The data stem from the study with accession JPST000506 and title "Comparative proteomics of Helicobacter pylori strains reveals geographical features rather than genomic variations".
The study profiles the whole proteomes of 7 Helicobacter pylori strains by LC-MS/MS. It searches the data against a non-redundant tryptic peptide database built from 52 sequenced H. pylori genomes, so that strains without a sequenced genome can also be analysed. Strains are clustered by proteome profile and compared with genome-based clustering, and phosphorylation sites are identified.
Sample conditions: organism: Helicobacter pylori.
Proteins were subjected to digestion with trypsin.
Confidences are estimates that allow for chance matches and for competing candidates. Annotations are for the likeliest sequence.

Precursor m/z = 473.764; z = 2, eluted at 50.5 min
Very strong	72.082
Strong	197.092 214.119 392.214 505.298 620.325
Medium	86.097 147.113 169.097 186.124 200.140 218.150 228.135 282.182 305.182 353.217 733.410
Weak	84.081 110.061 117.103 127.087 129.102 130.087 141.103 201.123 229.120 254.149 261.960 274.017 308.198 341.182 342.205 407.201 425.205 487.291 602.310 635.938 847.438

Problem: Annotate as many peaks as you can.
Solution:
y1+ +K: 147.113
y2+ +A: 218.150
y3+ +S: 305.182
y4+ +S: 392.214
y5+ +L: 505.298
y6+ +D: 620.325
y7+ +L: 733.410
b2+ +VN: 214.119
y1-H2O+: 129.102
y1-NH3+: 130.087
y2-H2O+: 200.140
y2-NH3+: 201.123
y5-H2O+: 487.291
y6-H2O+: 602.310
b2-NH3+: 197.092
b4-NH3+: 425.205
a2+: 186.124
int NL: 228.135
int LD: 229.120
int LDL: 342.205
imm V: 72.082
imm K-NH3: 84.081
imm L/I: 86.097

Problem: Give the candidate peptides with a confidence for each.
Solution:
  VNLDLSSAK, probability 99%

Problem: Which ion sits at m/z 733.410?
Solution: The ion at m/z 733.410 is y7+, corresponding to the last 7 residues (LDLSSAK), charge 1+.

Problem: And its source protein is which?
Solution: Polyisoprenoid-binding protein (DD751_01905, A0A1V3AAV3, Helicobacter pylori), residues 18 to 26 (other genes whose proteins hold it: 23).

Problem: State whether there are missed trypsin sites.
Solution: No missed sites.

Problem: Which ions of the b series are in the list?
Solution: b2.